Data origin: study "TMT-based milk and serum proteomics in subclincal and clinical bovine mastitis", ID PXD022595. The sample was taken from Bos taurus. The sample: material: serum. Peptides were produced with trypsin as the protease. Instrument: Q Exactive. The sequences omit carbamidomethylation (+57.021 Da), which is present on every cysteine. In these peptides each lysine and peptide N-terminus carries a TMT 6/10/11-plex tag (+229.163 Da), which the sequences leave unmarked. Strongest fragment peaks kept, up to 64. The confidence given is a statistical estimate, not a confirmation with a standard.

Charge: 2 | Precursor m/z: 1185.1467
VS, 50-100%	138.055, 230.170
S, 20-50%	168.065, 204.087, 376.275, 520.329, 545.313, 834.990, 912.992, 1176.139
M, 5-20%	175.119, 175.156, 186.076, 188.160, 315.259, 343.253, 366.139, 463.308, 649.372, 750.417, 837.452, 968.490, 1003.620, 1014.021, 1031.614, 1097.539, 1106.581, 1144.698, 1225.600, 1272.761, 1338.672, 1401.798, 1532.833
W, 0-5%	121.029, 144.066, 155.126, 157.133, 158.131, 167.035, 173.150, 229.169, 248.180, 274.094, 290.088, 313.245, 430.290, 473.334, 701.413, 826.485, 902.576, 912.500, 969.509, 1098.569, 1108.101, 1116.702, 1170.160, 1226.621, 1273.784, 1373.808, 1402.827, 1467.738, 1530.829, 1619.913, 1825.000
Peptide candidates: {"ISDKELQEMSTEGSK": 0.99}
Formula: C92[13C]12H176N21[15N]3O35S; Monoisotopic mass: 2368.2764 Da; Precursor error: +1.0 ppm; Bonds covered: 14 of 14; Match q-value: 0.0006; Protein match: Clusterin (CLU, P17697); Position in protein: 20-34; Protein's organism: Bos taurus; Measured neutral mass: 2368.279 Da; Termini: one end was not made by the enzyme
Matched peaks:
- 230.170: cleaved tag
- 315.259: a1
- 343.253: b1
- 376.275: y1
- 430.290: b2
- 463.308: y2
- 520.329: y3
- 545.313: b3
- 649.372: y4
- 701.413: b8(2+)
- 750.417: y5
- 837.452: y6
- 902.576: b4
- 912.992: y12(2+)
- 968.490: y7
- 1003.620: a5
- 1014.021: y14(2+)
- 1031.614: b5
- 1097.539: y8
- 1116.702: a6
- 1144.698: b6
- 1176.139: precursor-H2O(2+)
- 1225.600: y9
- 1272.761: b7
- 1338.672: y10
- 1373.808: a8
- 1401.798: b8
- 1467.738: y11
- 1532.833: b9
- 1825.000: y12